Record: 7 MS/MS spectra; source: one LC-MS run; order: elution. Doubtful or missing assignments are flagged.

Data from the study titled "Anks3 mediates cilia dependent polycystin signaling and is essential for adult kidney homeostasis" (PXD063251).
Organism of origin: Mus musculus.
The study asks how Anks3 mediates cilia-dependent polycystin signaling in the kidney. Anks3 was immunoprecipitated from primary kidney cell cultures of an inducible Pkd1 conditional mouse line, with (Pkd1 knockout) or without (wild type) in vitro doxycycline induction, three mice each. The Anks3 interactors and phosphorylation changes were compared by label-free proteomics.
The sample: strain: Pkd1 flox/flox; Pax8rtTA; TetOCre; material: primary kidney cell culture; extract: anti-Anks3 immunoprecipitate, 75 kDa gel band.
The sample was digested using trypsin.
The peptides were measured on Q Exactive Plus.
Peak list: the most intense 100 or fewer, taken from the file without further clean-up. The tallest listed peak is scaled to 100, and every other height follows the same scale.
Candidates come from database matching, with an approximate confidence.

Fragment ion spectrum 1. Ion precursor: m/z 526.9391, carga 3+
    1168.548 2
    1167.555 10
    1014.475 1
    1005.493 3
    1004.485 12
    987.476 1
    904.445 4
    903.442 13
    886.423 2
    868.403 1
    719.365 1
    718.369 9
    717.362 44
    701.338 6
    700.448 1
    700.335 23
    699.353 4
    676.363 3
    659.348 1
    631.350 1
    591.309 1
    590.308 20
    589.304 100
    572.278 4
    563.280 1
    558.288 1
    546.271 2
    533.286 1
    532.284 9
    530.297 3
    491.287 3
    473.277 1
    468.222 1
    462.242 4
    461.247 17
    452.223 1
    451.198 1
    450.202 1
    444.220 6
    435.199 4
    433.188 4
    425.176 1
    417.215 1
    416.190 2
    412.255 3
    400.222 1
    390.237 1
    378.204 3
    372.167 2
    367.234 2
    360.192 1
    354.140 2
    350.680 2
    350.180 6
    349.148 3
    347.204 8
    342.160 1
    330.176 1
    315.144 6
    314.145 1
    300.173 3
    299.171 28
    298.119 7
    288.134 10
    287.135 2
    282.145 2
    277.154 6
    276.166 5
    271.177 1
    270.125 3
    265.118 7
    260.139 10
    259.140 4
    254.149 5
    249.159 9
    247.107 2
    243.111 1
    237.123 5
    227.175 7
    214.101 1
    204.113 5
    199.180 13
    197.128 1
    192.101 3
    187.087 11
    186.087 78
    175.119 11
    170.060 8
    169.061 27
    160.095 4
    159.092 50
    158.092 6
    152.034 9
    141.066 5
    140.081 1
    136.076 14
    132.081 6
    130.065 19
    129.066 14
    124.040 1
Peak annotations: 175.119 is y(1) +R; 276.166 is y(2) +T; 347.204 is y(3) +A; 461.247 is y(4) +N; 532.284 is y(5) +A; 589.304 is y(6) +G; 717.362 is y(7) +Q; 903.442 is y(8) +W; 452.223 is y(8) 2+; 1004.485 is y(9) +T; 1167.555 is y(10) +Y; 186.087 is b(2) +GQ; 299.171 is b(3) +I; 412.255 is b(4) +I; 676.363 is b(6) +YT; 259.140 is y(2)-NH3; 330.176 is y(3)-NH3; 444.220 is y(4)-NH3; 572.278 is y(6)-NH3; 699.353 is y(7)-H2O; 700.335 is y(7)-NH3; 350.180 is y(7)-H2O 2+; 886.423 is y(8)-NH3; 169.061 is b(2)-NH3; 282.145 is b(3)-NH3; 558.288 is b(5)-NH3; 158.092 is a(2); 271.177 is a(3); 129.066 is int GA; 199.180 is int II-CO; 227.175 is int II; 237.123 is int YT-CO; 243.111 is int GAN; 247.107 is int YT-H2O; 249.159 is int IY-CO; 260.139 is int TW-CO; 265.118 is int YT; 270.125 is int TW-H2O; 277.154 is int IY; 287.135 is int NAT; 288.134 is int TW; 314.145 is int GANA; 315.144 is int WQ; 360.192 is int IYT-H2O; 372.167 is int WQG; 378.204 is int IYT; 390.237 is int IIY; 416.190 is int TWQ; 433.188 is int YTW-H2O; 451.198 is int YTW; 491.287 is int IIYT; 136.076 is Imm-Y; 159.092 is Imm-W; 160.095 is Imm-W isotope; 300.173 is b(3) isotope; 350.680 is y(7)-H2O 2+ isotope; 533.286 is y(5) isotope; 590.308 is y(6) isotope; 591.309 is y(6) 2nd isotope; 701.338 is y(7)-NH3 isotope; 718.369 is y(7) isotope; 904.445 is y(8) isotope; 1005.493 is y(9) isotope; 1168.548 is y(10) isotope
Rank 1: GQIIYTWQGANATR
Confidence: 99%

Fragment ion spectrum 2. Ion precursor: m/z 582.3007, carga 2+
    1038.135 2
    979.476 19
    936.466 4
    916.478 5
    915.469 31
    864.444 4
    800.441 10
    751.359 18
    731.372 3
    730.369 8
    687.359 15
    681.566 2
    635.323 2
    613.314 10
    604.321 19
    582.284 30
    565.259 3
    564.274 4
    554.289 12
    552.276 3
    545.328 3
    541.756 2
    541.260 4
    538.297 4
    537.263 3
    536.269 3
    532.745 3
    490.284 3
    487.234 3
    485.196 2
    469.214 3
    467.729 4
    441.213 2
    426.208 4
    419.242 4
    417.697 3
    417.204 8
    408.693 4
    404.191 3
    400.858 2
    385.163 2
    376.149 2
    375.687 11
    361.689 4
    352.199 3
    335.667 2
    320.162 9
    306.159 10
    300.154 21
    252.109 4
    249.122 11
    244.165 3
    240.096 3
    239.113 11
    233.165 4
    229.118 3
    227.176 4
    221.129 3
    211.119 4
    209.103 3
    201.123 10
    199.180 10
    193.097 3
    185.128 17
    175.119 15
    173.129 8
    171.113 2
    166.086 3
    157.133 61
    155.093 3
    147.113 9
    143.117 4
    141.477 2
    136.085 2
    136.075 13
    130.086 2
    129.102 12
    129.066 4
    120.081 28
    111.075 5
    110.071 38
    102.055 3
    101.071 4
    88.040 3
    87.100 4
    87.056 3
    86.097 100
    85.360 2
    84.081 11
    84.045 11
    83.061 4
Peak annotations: 175.119 is y(1) +R; 306.159 is y(2) +M; 419.242 is y(3) +L; 490.284 is y(4) +A; 604.321 is y(5) +N; 751.359 is y(6) +M(ox); 864.444 is y(7) +L; 979.476 is y(8) +D; 185.128 is b(2) +AI; 300.154 is b(3) +D; 687.359 is y(6)-CH4SO; 800.441 is y(7)-CH4SO; 915.469 is y(8)-CH4SO; 157.133 is a(2); 86.097 is Imm-L/I; 87.056 is Imm-N; 88.040 is Imm-D; 87.100 is Imm-L/I isotope; 916.478 is y(8)-CH4SO isotope
Rank 1: AIDLM(ox)NALMR
Confidence: 99%

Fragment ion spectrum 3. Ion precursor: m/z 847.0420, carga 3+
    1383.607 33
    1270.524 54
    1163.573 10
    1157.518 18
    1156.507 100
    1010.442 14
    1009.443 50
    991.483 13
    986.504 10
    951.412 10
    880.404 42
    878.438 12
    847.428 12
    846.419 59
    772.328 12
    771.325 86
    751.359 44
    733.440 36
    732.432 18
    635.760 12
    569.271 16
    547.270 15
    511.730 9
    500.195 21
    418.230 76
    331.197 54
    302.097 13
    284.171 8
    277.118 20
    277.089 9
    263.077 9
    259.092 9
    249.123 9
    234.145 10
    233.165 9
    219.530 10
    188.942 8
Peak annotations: 234.145 is y(2) +SK; 331.197 is y(3) +P; 418.230 is y(4) +S; 547.270 is y(5) +E; 751.359 is y(7) +GF; 880.404 is y(8) +E; 1009.443 is y(9) +E; 1156.507 is y(10) +F; 569.271 is b(6); 771.325 is b(8) +SD; 1270.524 is b(13); 635.760 is b(13) 2+; 1383.607 is b(14) +I; 951.412 is b(10)-H2O; 511.730 is b(11)-H2O 2+; 249.123 is int FE-CO; 259.092 is int EE; 277.118 is int FE; 302.097 is int ADD; 500.195 is int PTADD; 772.328 is b(8) isotope; 1010.442 is y(9) isotope; 1157.518 is y(10) isotope
Rank 1: SSASHVSDPTADDIFEEGFESPSK
Confidence: 90%

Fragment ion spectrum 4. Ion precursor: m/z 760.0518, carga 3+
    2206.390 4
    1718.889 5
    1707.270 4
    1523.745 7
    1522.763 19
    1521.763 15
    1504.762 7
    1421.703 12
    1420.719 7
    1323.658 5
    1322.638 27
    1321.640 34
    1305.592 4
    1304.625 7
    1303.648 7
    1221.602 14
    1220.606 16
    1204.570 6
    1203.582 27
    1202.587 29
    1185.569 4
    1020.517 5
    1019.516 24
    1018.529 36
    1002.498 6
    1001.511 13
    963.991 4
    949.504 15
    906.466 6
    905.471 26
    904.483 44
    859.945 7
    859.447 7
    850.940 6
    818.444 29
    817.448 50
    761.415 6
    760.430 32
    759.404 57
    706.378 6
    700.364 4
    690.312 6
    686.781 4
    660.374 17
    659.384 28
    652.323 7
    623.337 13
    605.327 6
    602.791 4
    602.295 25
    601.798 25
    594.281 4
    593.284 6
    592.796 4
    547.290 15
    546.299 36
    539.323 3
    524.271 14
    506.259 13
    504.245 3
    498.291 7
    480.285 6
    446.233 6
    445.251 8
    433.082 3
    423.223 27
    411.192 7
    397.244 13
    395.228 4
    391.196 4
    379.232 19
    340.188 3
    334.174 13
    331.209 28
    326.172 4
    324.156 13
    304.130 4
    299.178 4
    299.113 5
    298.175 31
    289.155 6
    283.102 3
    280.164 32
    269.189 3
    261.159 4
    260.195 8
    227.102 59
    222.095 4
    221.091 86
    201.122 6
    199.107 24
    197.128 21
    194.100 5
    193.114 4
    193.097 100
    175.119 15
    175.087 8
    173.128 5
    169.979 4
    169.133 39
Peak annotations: no ion series assigned
Rank 1: unassigned

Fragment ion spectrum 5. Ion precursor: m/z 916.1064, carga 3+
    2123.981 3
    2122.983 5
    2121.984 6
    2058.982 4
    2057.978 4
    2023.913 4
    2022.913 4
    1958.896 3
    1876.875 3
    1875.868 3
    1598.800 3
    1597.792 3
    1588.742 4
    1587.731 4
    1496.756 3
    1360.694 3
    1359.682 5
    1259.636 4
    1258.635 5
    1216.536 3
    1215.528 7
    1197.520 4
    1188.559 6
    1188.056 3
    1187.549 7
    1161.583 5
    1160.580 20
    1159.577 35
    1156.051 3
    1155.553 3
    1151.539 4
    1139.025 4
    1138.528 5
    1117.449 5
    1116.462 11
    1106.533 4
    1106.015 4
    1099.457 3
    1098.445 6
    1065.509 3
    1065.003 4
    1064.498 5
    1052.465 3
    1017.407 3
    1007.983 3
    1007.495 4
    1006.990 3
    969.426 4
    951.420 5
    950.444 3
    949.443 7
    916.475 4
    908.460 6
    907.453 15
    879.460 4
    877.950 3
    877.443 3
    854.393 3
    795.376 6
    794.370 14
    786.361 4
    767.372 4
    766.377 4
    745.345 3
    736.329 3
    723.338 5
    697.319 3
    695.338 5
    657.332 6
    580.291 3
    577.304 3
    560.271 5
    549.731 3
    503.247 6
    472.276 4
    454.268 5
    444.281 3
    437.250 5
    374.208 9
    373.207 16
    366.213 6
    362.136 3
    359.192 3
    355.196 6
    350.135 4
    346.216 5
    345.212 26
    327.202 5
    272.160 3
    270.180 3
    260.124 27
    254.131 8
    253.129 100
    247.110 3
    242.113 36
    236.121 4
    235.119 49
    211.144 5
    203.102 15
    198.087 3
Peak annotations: no ion series assigned
Rank 1: no confident match

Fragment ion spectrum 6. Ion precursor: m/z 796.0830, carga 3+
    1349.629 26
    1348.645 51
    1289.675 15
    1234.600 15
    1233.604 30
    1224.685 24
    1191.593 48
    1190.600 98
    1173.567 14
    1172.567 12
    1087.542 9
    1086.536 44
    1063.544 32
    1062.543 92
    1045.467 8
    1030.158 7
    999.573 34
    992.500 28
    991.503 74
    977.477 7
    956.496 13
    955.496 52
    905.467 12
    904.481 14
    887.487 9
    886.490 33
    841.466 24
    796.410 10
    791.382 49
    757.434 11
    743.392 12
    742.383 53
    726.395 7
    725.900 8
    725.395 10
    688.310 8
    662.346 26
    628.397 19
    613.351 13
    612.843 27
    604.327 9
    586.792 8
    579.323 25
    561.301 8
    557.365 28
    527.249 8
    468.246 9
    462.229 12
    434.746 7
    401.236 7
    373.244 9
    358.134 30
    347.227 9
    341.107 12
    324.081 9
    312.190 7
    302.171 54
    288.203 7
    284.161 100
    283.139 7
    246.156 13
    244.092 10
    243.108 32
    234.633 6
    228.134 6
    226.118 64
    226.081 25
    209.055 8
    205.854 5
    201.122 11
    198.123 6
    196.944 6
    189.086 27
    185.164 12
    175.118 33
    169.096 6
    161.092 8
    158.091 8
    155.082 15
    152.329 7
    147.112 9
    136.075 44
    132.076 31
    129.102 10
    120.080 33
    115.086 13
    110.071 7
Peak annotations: 147.112 is y(1) +K; 347.227 is y(3) +TV; 557.365 is y(5) +PL; 628.397 is y(6) +A; 757.434 is y(7) +E; 886.490 is y(8) +E; 999.573 is y(9) +L; 1224.685 is y(11) +PQ; 612.843 is y(11) 2+; 725.395 is y(14) 2+ +PGA; 189.086 is b(2) +TS; 129.102 is y(1)-H2O; 434.746 is y(8)-H2O 2+; 604.327 is y(11)-NH3 2+; 161.092 is a(2); 725.900 is y(14) 2+ isotope; 726.395 is y(14) 2+ 2nd isotope; 887.487 is y(8) isotope
Rank 1: TSSSSLTSSVPGAPQLEEAPLTVK
Confidence: 90%
Further peaks fit a co-eluting peptide: NQDFMNVYYQIR (2+), giving 175.118 is y(1); 243.108 is b(2); 288.203 is y(2); 358.134 is b(3); 579.323 is y(4); 742.383 is y(5); 955.496 is y(7); 1086.536 is y(8); 1233.604 is y(9)

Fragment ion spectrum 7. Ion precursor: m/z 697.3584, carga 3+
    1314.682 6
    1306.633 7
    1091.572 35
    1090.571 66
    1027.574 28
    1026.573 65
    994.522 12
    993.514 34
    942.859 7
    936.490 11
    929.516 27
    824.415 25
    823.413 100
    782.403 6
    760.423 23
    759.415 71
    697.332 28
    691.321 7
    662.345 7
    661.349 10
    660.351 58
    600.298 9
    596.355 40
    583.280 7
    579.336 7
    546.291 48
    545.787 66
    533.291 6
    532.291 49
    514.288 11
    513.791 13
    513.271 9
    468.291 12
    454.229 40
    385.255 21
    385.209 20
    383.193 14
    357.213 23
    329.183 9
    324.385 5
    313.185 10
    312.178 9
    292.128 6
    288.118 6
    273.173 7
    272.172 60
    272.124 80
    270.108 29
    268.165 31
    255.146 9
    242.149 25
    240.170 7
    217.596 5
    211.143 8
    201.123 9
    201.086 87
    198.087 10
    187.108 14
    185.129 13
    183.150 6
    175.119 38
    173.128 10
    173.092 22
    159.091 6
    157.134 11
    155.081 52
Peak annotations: 175.119 is y(1) +R; 272.172 is y(2) +P; 385.255 is y(3) +L; 532.291 is y(4) +M(ox); 660.351 is y(5) +Q; 823.413 is y(6) +Y; 936.490 is y(7) +L; 993.514 is y(8) +G; 1090.571 is y(9) +P; 545.787 is y(9) 2+; 1306.633 is y(11) +TD; 201.086 is b(2) +AE; 272.124 is b(3) +A; 385.209 is b(4) +L; 513.271 is b(5) +Q; 600.298 is b(6) +S; 255.146 is y(2)-NH3; 468.291 is y(4)-CH4SO; 596.355 is y(5)-CH4SO; 759.415 is y(6)-CH4SO; 929.516 is y(8)-CH4SO; 1026.573 is y(9)-CH4SO; 513.791 is y(9)-CH4SO 2+; 583.280 is b(6)-NH3; 173.092 is a(2); 357.213 is a(4); 155.081 is int PG; 157.134 is int AL-CO; 173.128 is int SI-CO; 183.150 is int LP-CO; 185.129 is int AL; 201.123 is int SI; 211.143 is int LP; 242.149 is int LQ; 268.165 is int PGL; 270.108 is int DPG; 288.118 is int ATD; 292.128 is int YQ; 313.185 is int ALQ; 329.183 is int LQS; 383.193 is int DPGL; 273.173 is y(2) isotope; 514.288 is y(9)-CH4SO 2+ isotope; 533.291 is y(4) isotope; 546.291 is y(9) 2+ isotope; 661.349 is y(5) isotope; 760.423 is y(6)-CH4SO isotope; 824.415 is y(6) isotope; 994.522 is y(8) isotope; 1027.574 is y(9)-CH4SO isotope; 1091.572 is y(9) isotope
Rank 1: AEALQSIATDPGLYQM(ox)LPR
Confidence: 99%